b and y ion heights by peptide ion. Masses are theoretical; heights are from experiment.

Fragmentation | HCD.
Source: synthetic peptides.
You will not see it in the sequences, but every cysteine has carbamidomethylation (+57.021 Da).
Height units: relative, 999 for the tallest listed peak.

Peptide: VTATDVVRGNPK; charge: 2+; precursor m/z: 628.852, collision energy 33
ion at 147.113, 100 "y(1)";
ion at 201.123, 480 "b(2)";
ion at 244.166, 579 "y(2)";
ion at 272.160, 30 "b(3)";
ion at 358.208, 20 "y(3)";
ion at 373.208, 40 "b(4)";
ion at 385.238, 120 "y(7)++";
ion at 415.230, 80 "y(4)";
ion at 442.751, 50 "y(8)++";
ion at 488.235, 80 "b(5)";
ion at 493.275, 300 "y(9)++";
ion at 507.272, 30 "b(10)++";
ion at 528.793, 639 "y(10)++";
ion at 571.331, 150 "y(5)";
ion at 579.317, 999 "y(11)++";
ion at 587.304, 30 "b(6)";
ion at 670.399, 240 "y(6)";
ion at 769.468, 300 "y(7)";
ion at 842.473, 40 "b(8)";
ion at 884.495, 410 "y(8)";
ion at 899.495, 30 "b(9)";
ion at 985.543, 629 "y(9)";
ion at 1013.537, 400 "b(10)";
ion at 1056.580, 799 "y(10)";
ion at 1157.627, 240 "y(11)"

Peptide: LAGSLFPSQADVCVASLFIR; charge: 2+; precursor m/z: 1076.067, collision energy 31
ion at 175.119, 70 "y(1)";
ion at 185.128, 40 "b(2)";
ion at 242.150, 40 "b(3)";
ion at 288.203, 30 "y(2)";
ion at 329.182, 140 "b(4)";
ion at 435.271, 50 "y(3)";
ion at 442.266, 70 "b(5)";
ion at 548.355, 30 "y(4)";
ion at 589.334, 50 "b(6)";
ion at 635.388, 60 "y(5)";
ion at 706.425, 100 "y(6)";
ion at 781.903, 210 "y(14)++";
ion at 805.493, 40 "y(7)";
ion at 855.438, 130 "y(15)++";
ion at 965.524, 140 "y(8)";
ion at 1064.592, 160 "y(9)";
ion at 1179.619, 130 "y(10)";
ion at 1250.656, 140 "y(11)";
ion at 1378.715, 50 "y(12)";
ion at 1465.747, 100 "y(13)";
ion at 1562.800, 999 "y(14)";
ion at 1709.868, 130 "y(15)";
ion at 1822.952, 10 "y(16)"

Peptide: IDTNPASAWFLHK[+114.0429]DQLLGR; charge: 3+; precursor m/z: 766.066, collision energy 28
ion at 175.119, 20 "y(1)";
ion at 229.118, 130 "b(2)";
ion at 232.140, 20 "y(2)";
ion at 330.166, 40 "b(3)";
ion at 345.224, 10 "y(3)";
ion at 351.201, 20 "y(6)++";
ion at 444.209, 30 "b(4)";
ion at 540.799, 20 "y(8)++";
ion at 586.367, 40 "y(5)";
ion at 597.341, 30 "y(9)++";
ion at 670.875, 20 "y(10)++";
ion at 701.394, 30 "y(6)";
ion at 763.915, 80 "y(11)++";
ion at 799.434, 90 "y(12)++";
ion at 842.950, 160 "y(13)++";
ion at 878.468, 100 "y(14)++";
ion at 926.995, 999 "y(15)++";
ion at 943.532, 50 "y(7)";
ion at 984.016, 120 "y(16)++";
ion at 1034.540, 160 "y(17)++";
ion at 1080.591, 70 "y(8)";
ion at 1092.053, 130 "y(18)++";
ion at 1193.675, 30 "y(9)";
ion at 1340.743, 30 "y(10)"

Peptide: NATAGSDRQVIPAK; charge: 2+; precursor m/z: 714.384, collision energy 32
ion at 147.113, 160 "y(1)";
ion at 186.087, 90 "b(2)";
ion at 218.150, 80 "y(2)";
ion at 287.135, 30 "b(3)";
ion at 315.203, 999 "y(3)";
ion at 428.287, 70 "y(4)";
ion at 451.210, 40 "b(9)++";
ion at 500.744, 50 "b(10)++";
ion at 557.286, 20 "b(11)++";
ion at 571.320, 20 "y(11)++";
ion at 605.812, 10 "b(12)++";
ion at 621.844, 70 "y(12)++";
ion at 657.362, 30 "y(13)++";
ion at 773.354, 10 "b(8)";
ion at 811.515, 30 "y(7)";
ion at 901.412, 40 "b(9)";
ion at 1000.481, 190 "b(10)";
ion at 1013.574, 20 "y(9)";
ion at 1070.595, 100 "y(10)";
ion at 1113.565, 779 "b(11)";
ion at 1141.632, 90 "y(11)";
ion at 1242.680, 70 "y(12)";
ion at 1281.655, 50 "b(13)"